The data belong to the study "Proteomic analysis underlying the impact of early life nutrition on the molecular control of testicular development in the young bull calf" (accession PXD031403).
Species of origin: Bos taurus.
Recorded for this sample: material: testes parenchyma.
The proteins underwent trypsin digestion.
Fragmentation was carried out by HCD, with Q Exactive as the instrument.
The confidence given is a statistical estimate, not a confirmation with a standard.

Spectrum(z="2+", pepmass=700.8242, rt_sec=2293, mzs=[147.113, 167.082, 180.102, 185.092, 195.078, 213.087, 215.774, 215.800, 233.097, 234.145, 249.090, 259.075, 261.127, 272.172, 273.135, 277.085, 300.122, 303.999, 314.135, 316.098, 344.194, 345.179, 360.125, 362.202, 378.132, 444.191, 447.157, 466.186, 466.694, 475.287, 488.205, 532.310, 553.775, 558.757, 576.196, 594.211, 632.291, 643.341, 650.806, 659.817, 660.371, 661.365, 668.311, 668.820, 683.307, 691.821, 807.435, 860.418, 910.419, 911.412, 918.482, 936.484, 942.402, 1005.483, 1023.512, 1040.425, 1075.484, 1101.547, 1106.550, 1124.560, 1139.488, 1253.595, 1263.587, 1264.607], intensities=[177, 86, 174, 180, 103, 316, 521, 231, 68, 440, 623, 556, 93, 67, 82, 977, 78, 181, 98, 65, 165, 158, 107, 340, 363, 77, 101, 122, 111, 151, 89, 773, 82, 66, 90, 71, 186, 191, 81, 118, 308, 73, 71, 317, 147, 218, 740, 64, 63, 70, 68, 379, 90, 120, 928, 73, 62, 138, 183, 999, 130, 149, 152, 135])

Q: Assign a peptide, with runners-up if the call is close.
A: {"M(+15.99)ETSEFQGLQSK": 0.99}

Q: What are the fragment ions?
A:
y1 147.113
y2 234.145
y3 362.202
y4 475.287
y5 532.310
y6 660.371
y7 807.435
y8 936.484
y9 1023.512
y10 1124.560
y11 1253.595
b2 277.085
b3 378.132
b5 594.211
y3-H2O 344.194
y3-NH3 345.179
y6-NH3 643.341
y8-H2O 918.482
y10-H2O 1106.550
y10-H2O++ 553.775
b2-CH4SO 213.087
b2-H2O 259.075
b3-CH4SO 314.135
b3-H2O 360.125
b4-H2O 447.157
b5-H2O 576.196
a2 249.090
precursor-CH4SO++ 668.820
precursor-H2O++ 691.821

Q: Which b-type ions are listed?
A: b2, b3 and b5.

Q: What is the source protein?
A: Inhibitor of nuclear factor kappa-B kinase-interacting protein (IKBIP, A2VE53), residues 80 to 91.

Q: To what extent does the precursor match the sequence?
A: theoretical_mz=700.8217; error=+3.5 ppm.

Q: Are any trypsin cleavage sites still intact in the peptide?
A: No missed cleavages.